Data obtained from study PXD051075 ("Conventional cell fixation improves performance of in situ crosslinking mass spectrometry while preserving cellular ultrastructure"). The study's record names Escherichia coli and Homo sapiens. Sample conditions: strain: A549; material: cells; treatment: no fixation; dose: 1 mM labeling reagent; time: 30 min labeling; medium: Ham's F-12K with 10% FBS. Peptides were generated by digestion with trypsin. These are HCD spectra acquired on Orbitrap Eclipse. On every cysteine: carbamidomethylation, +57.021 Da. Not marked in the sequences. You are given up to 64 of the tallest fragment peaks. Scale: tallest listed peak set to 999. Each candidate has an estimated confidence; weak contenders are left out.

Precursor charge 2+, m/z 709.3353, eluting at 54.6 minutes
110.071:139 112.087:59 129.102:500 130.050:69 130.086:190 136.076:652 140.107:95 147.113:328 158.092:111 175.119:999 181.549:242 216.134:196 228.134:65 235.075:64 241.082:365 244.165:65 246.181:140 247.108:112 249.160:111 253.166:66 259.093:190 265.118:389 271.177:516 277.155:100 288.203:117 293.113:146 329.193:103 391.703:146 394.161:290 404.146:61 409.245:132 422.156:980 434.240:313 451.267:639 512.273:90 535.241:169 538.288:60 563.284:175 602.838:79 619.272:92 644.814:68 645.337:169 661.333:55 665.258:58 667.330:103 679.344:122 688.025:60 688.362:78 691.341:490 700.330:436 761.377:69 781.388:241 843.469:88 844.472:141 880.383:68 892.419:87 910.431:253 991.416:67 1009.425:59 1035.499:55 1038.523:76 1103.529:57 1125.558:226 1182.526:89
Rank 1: EYSKEGWEYVK
Estimated confidence: 99%
Alternative assignments: nothing close
Molecular formula: C66H92N14O21
Calculated monoisotopic mass: 1416.6561 Da
Mass error: -0.1 ppm
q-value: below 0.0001
Protein match: MICOS complex subunit MIC13 (MICOS13, Q5XKP0)
Position in protein: 104-114
Organism: Homo sapiens
Residues whose order the peaks leave open: G6-W7
Fragment assignments: 129.102 [y1-H2O] | 130.086 [y1-NH3] | 136.076 [immonium Y] | 147.113 [y1] | 246.181 [y2] | 265.118 [a2] | 293.113 [b2] | 409.245 [y3] | 538.288 [y4] | 563.284 [y9²⁺] | 619.272 [b5-H2O] | 644.814 [y10²⁺] | 700.330 [precursor-H2O²⁺] | 781.388 [y6] | 880.383 [b7] | 892.419 [y7-H2O] | 910.431 [y7] | 991.416 [b8-H2O] | 1009.425 [b8] | 1038.523 [y8] | 1125.558 [y9]